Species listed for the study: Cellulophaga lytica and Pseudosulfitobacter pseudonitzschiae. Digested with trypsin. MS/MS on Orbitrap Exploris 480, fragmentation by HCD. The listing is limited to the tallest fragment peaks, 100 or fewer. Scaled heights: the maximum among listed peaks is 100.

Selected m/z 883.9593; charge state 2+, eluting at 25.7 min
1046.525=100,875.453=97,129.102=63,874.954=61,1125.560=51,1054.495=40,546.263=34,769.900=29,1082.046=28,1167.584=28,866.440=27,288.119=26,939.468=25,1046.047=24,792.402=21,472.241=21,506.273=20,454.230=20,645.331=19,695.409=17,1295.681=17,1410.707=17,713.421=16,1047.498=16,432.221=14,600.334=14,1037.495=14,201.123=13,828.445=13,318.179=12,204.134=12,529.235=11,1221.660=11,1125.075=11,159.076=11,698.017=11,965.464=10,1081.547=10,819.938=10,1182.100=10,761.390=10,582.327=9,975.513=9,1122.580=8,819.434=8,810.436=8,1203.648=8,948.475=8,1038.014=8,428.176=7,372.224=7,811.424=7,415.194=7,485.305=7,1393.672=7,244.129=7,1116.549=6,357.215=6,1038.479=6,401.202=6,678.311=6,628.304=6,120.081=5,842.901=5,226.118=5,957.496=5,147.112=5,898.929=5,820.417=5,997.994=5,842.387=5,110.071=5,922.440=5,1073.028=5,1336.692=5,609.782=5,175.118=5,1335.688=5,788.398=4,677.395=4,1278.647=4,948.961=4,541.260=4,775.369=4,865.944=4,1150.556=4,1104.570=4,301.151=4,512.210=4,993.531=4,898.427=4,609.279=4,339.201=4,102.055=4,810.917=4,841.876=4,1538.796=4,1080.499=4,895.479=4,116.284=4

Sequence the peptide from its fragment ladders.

The 2+ precursor at m/z 883.9593 corresponds to a neutral mass of 1765.904 Da.

y series (read from the C-terminus; start 19.018, water plus a proton):
y1 147.112: +128.094 = K
y2 204.134: +57.022 = G
y3 318.179: +114.045 = N
y4 432.221: +114.042 = N
y5 546.263: +114.042 = N
y6 645.331: +99.068 = V
y7 792.402: +147.071 = F
y8 939.468: +147.066 = F
y9 1054.495: +115.027 = D
y10 1167.584: +113.089 = L/I
y11 1295.681: +128.097 = K
y12 1410.707: +115.026 = D
y13 1538.796: +128.089 = K
Difference between MH+ and the last y ion: 228.12 = a mass that would fit D + L/I, or E + V

The b-ion series, read from the N-terminus, with a start of 1.007 (one proton):
b(n) 357.215: +356.208 = an unresolved gap
b(n) 472.241: +115.026 = D
b(n) 600.334: +128.093 = K
b(n) 713.421: +113.087 = L/I
b(n) 828.445: +115.024 = D
b(n) 975.513: +147.068 = F
b(n) 1122.580: +147.067 = F
b(n) 1221.660: +99.080 = V
b(n) 1335.688: +114.028 = N

So far the sequence reads [gap 228.12]KDKLDFFVNNNGK, with masses in place of the unread parts. Mass does not tell L from I, so L stands for either.

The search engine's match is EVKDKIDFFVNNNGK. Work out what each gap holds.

The gap of 228.12 is EV, calculated 228.111.
Peptide mass: 1765.900 Da (calculated).

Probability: 99%
Annotation: 102.055 a1, 120.081 Imm-F, 129.102 y1-H2O, 147.112 y1, 201.123 a2, 204.134 y2, 244.129 int. KD, 301.151 y3-NH3, 318.179 y3, 339.201 b3-H2O, 357.215 b3, 372.224 int. KDK, 415.194 y4-NH3, 432.221 y4, 454.230 b4-H2O, 472.241 b4, 485.305 int. KDKI, 529.235 y5-NH3, 546.263 y5, 582.327 b5-H2O, 600.334 b5, 628.304 y6-NH3, 645.331 y6, 695.409 b6-H2O, 713.421 b6, 761.390 y13-NH3²⁺, 769.900 y13²⁺, 775.369 y7-NH3, 792.402 y7, 810.436 b7-H2O, 811.424 b7-NH3, 819.434 y14²⁺, 819.938 y14²⁺+i, 828.445 b7, 874.954 precursor-H2O²⁺, 875.453 precursor-NH3²⁺, 922.440 y8-NH3, 939.468 y8, 957.496 b8-H2O, 975.513 b8, 1054.495 y9, 1104.570 b9-H2O, 1122.580 b9, 1150.556 y10-NH3, 1167.584 y10, 1203.648 b10-H2O, 1221.660 b10, 1278.647 y11-NH3, 1295.681 y11, 1335.688 b11, 1336.692 b11+i, 1393.672 y12-NH3, 1410.707 y12, 1538.796 y13
Likely also present: TGELSAPVVLGRDHHDVSGTDSPFR/3 at m/z 883.78, with 159.076 b2, 175.118 y1, 288.119 b3, 401.202 b4, 506.273 y4, 965.464 y9, 1080.499 y10